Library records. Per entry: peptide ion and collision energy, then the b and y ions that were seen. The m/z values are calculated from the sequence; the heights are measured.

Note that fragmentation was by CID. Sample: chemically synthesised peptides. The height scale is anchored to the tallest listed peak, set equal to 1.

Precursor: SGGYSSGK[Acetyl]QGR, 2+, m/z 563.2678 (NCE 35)
mz[175.119] = 0.020 = y1
mz[202.082] = 0.050 = b3
mz[232.140] = 0.140 = y2
mz[337.683] = 0.060 = y6++
mz[360.199] = 0.260 = y3
mz[365.146] = 0.220 = b4
mz[381.199] = 0.030 = y7++
mz[452.178] = 0.140 = b5
mz[462.730] = 0.160 = y8++
mz[476.212] = 0.020 = b10++
mz[491.241] = 0.220 = y9++
mz[519.752] = 0.030 = y10++
mz[530.305] = 0.120 = y4
mz[539.210] = 0.080 = b6
mz[587.326] = 0.480 = y5
mz[596.231] = 0.020 = b7
mz[674.358] = 0.620 = y6
mz[761.390] = 1.000 = y7
mz[766.337] = 0.090 = b8
mz[894.395] = 0.110 = b9
mz[924.453] = 0.030 = y8
mz[951.417] = 0.030 = b10
mz[981.475] = 0.020 = y9

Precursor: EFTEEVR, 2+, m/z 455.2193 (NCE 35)
mz[175.119] = 0.640 = y1
mz[274.187] = 0.770 = y2
mz[277.118] = 0.110 = b2
mz[317.164] = 0.740 = y5++
mz[378.166] = 0.020 = b3
mz[403.230] = 1.000 = y3
mz[532.273] = 0.540 = y4
mz[633.320] = 0.370 = y5
mz[636.251] = 0.030 = b5
mz[735.320] = 0.010 = b6

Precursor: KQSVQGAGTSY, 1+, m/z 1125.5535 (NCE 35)
mz[344.193] = 0.010 = b3
mz[370.161] = 0.020 = y3
mz[427.182] = 0.020 = y4
mz[443.261] = 0.230 = b4
mz[498.219] = 0.070 = y5
mz[555.241] = 0.120 = y6
mz[571.320] = 0.540 = b5
mz[628.341] = 0.250 = b6
mz[683.299] = 0.530 = y7
mz[699.378] = 0.860 = b7
mz[756.400] = 0.330 = b8
mz[782.368] = 0.150 = y8
mz[857.448] = 0.800 = b9
mz[869.400] = 0.120 = y9
mz[944.480] = 1.000 = b10
mz[997.458] = 0.230 = y10

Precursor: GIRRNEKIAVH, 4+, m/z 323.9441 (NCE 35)
mz[156.077] = 0.320 = y1
mz[220.137] = 0.150 = y4++
mz[242.161] = 0.010 = b4++
mz[255.145] = 0.070 = y2
mz[270.820] = 0.020 = y7+++
mz[284.184] = 0.020 = y5++
mz[285.503] = 0.040 = b7+++
mz[299.183] = 0.060 = b5++
mz[326.182] = 0.050 = y3
mz[327.214] = 0.020 = b3
mz[346.877] = 0.020 = b9+++
mz[363.704] = 0.150 = b6++
mz[379.900] = 0.050 = b10+++
mz[427.751] = 1.000 = b7++
mz[439.266] = 0.070 = y4
mz[484.293] = 0.030 = b8++
mz[519.812] = 0.020 = b9++

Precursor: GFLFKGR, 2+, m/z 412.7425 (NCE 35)
mz[175.119] = 0.020 = y1
mz[205.097] = 0.280 = b2
mz[232.140] = 0.160 = y2
mz[254.156] = 0.040 = y4++
mz[310.698] = 0.920 = y5++
mz[318.181] = 0.240 = b3
mz[360.235] = 0.410 = y3
mz[384.232] = 0.130 = y6++
mz[465.250] = 0.030 = b4
mz[507.304] = 1.000 = y4
mz[620.388] = 0.460 = y5

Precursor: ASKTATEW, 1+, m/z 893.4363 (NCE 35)
mz[287.171] = 0.020 = b3
mz[334.140] = 0.030 = y2
mz[388.219] = 0.080 = b4
mz[435.187] = 0.030 = y3
mz[459.256] = 0.150 = b5
mz[506.225] = 0.020 = y4
mz[560.304] = 0.220 = b6
mz[607.272] = 0.070 = y5
mz[689.346] = 1.000 = b7
mz[735.367] = 0.270 = y6
mz[822.399] = 0.070 = y7